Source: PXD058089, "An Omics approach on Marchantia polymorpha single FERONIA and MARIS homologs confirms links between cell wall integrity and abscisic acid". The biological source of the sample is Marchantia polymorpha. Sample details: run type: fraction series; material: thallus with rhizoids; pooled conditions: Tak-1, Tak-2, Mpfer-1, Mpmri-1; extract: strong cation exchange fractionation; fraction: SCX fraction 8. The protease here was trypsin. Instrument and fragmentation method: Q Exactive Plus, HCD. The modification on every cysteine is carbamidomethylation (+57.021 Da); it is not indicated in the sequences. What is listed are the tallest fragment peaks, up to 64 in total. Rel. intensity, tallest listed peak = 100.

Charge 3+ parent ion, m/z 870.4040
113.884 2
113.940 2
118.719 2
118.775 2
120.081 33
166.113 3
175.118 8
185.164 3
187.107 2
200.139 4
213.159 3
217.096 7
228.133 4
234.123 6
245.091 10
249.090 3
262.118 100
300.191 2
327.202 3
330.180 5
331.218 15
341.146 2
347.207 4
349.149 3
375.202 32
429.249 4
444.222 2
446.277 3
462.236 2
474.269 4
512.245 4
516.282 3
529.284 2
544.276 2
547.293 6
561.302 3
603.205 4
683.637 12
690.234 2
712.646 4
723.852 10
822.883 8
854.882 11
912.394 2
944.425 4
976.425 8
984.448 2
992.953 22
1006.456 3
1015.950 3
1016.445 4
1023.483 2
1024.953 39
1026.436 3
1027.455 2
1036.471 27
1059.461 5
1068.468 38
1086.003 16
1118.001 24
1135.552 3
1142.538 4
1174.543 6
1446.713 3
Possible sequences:
* FNIVSPGADM[Oxidation]DIYFPYTDTDRR: very strong
Theoretical neutral mass: 2608.1904 Da
Precursor error: -0.1 ppm
Bonds covered: 12 of 21
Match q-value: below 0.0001
Peak identities:
120.08,immonium F
166.11,y2++
175.12,y1
185.16,int. IV-CO
187.11,int. VS
200.14,int. NI-CO
213.16,int. IV
228.13,int. NI
234.12,a2
245.09,b2-NH3
262.12,b2
300.19,int. IVS
327.20,int. NIV
331.22,y2
341.15,int. PGAD
347.21,a3
375.20,b3
446.28,a4
474.27,b4
512.25,y8++
529.28,y4-H2O
544.28,b5-NH3
547.29,y4
561.30,b5
603.21,int. PGADM[Oxidation]D
723.85,y11++
822.88,y13-CH4SO++
854.88,y13++
912.39,y14++
944.43,y16-CH4SO++
976.43,y16++
992.95,y17-CH4SO++
1006.46,y8-NH3
1015.95,y17-H2O++
1016.45,y17-NH3++
1023.48,y8
1024.95,y17++
1036.47,y18-CH4SO++
1059.46,y18-H2O++
1068.47,y18++
1086.00,y19-CH4SO++
1118.00,y19++
1142.54,y20-CH4SO++
1174.54,y20++